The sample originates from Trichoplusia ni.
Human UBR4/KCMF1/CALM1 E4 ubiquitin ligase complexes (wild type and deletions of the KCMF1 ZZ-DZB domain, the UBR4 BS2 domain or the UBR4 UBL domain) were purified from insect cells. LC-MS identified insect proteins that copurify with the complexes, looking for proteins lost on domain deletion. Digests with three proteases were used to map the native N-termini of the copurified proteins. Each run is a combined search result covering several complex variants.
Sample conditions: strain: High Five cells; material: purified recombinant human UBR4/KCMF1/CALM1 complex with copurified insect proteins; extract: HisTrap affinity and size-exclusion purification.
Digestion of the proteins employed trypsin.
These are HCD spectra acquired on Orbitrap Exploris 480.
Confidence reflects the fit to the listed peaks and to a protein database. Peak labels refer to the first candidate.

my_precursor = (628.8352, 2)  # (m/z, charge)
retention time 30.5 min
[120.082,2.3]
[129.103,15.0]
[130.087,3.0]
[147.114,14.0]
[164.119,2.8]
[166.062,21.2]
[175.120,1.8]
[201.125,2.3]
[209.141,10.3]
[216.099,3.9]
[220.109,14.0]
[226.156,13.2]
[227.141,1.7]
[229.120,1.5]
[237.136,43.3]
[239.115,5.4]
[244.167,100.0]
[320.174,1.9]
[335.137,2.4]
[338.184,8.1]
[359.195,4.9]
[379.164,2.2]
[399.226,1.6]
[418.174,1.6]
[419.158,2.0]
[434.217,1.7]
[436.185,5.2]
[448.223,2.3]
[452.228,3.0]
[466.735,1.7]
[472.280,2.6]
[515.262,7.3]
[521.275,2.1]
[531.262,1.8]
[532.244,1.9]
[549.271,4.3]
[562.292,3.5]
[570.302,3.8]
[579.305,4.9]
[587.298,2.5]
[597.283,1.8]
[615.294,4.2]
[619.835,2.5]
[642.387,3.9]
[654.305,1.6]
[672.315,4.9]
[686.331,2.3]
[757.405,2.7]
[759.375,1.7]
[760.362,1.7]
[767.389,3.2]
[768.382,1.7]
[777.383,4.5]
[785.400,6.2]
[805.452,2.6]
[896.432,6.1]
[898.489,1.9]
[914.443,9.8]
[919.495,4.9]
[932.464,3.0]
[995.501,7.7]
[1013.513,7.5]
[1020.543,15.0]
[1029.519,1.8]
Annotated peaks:
147.114  y1 +K
244.167  y2 +P
359.195  y3 +D
472.280  y4 +I
642.387  y6 +GI
805.452  y7 +Y
919.495  y8 +N
1020.543  y9 +T
579.305  y10(2+) +H
237.136  b2 +VH
338.184  b3 +T
452.228  b4 +N
615.294  b5 +Y
672.315  b6 +G
785.400  b7 +I
898.489  b8 +I
1013.513  b9 +D
129.103  y1-18
130.087  y1-17
226.156  y2-18
227.141  y2-17
570.302  y10-18(2+)
320.174  b3-18
434.217  b4-18
597.283  b5-18
654.305  b6-18
767.389  b7-18
995.501  b9-18
209.141  a2
587.298  a5
757.405  a7
619.835  precursor-18(2+)
201.125  internal ID-28
216.099  internal TN
229.120  internal ID
239.115  internal HT
335.137  internal NYG
379.164  internal TNY
399.226  internal GIID
436.185  internal TNYG
448.223  internal NYGI
Candidates:
  VHTNYGIIDPK (0.99)
Formula: C57H89N15O17
Theoretical neutral mass: 1255.6561 Da
Backbone bonds with an ion: 10 of 10
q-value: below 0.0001
Source protein: Protein 4.1 homolog isoform X1 (LOC113494423, A0A7E5VJS5)
Measured neutral mass: 1255.656 Da